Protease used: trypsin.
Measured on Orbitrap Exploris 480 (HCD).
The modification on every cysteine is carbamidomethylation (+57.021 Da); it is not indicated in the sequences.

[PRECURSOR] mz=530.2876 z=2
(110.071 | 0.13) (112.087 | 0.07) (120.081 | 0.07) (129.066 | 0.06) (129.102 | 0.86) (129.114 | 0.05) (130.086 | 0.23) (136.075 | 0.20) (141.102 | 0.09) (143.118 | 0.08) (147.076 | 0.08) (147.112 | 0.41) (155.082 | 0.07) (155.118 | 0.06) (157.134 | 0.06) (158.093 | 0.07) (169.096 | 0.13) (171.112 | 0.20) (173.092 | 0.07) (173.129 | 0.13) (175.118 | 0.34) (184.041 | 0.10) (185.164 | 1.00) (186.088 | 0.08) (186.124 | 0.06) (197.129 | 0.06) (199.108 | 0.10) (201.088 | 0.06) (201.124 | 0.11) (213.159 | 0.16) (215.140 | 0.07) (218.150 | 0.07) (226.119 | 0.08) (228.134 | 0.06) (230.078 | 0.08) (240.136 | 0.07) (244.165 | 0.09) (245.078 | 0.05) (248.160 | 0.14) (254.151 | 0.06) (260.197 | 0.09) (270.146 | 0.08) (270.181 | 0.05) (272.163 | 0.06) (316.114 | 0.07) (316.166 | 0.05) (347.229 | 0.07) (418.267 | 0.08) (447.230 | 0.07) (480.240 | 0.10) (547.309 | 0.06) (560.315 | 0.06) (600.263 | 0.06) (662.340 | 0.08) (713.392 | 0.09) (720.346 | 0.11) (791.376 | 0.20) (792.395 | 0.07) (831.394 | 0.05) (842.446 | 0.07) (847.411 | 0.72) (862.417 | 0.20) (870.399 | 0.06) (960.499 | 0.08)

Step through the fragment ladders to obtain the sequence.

With m/z 530.2876 and charge 2+, the precursor has a neutral mass of 1058.561 Da.

Here is the y series, read from the C-terminus and starting from water plus a proton (19.018):
y1 147.112: +128.094 = K
y2 248.160: +101.048 = T
y3 347.229: +99.069 = V
y4 418.267: +71.038 = A
y5 547.309: +129.042 = E
y6 662.340: +115.031 = D
y8 847.411: +185.071 = perhaps A + N, or G + Q (order unknown)
y9 960.499: +113.088 = L/I
Difference between MH+ and the last y ion: 99.07 = V

b-ion series, N-terminus onward, starting at 1.007 (a proton):
b2 213.159: +212.152 = perhaps L/I + V (order unknown)
b3 270.181: +57.022 = G

The complement of y 662.340 lies 128.05 from b 270.181: Q

The matching peptide is VIGQDEAVTK; 1058.561 Da is its calculated mass. The masses do not tell L from I, so that choice is not read from the ladders.

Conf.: 0.99
Peak identities: a2 (185.164); y1-18 (129.102); y8 (847.411); y1 (147.112); y1-17 (130.086); b2 (213.159); y2 (248.160); y6 (662.340); y9 (960.499); y4 (418.267); DEA internal (316.114); y3 (347.229); y5 (547.309); b3 (270.181)